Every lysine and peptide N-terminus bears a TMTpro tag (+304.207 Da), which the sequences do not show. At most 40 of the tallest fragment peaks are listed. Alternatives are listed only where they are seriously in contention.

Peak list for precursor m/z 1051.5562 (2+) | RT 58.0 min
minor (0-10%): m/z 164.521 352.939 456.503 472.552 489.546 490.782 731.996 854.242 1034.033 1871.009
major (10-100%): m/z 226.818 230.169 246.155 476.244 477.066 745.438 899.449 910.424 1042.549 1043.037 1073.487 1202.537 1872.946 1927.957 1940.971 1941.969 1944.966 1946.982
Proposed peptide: YKEYFASETEAR (prob. 0.99)
Modifications: only the fixed ones | Theoretical neutral mass: 2101.0977 Da | Explained intensity: 15% | Bonds covered: 5 of 11 | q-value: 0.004 | Source protein: NADP-dependent malic enzyme (B9G79_09885, A0A1Z3N8R4) | Organism: Bdellovibrio bacteriovorus | Residues whose order the peaks leave open: Y1-K2, F5-E8, T9-E10, A11-R12
Explained peaks: y2 = 246.155, y4 = 476.244, y8 = 910.424, y9 = 1073.487, y10 = 1202.537, p-H2O++ = 1042.549, p-NH3++ = 1043.037

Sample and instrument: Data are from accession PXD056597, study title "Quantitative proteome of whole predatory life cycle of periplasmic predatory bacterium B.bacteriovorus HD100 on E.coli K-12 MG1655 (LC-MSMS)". The biological material was derived from Bdellovibrio bacteriovorus HD100. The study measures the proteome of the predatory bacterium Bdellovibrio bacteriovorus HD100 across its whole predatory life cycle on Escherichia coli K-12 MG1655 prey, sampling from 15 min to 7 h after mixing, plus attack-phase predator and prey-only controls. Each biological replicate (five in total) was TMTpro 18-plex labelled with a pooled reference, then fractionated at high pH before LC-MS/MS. Sample conditions: strain: HD100 and K-12 MG1655; material: cell pellet; genotype: wild type; medium: Ca/HEPES buffer. Cleaved with trypsin. Analysis was carried out on Orbitrap Fusion Lumos.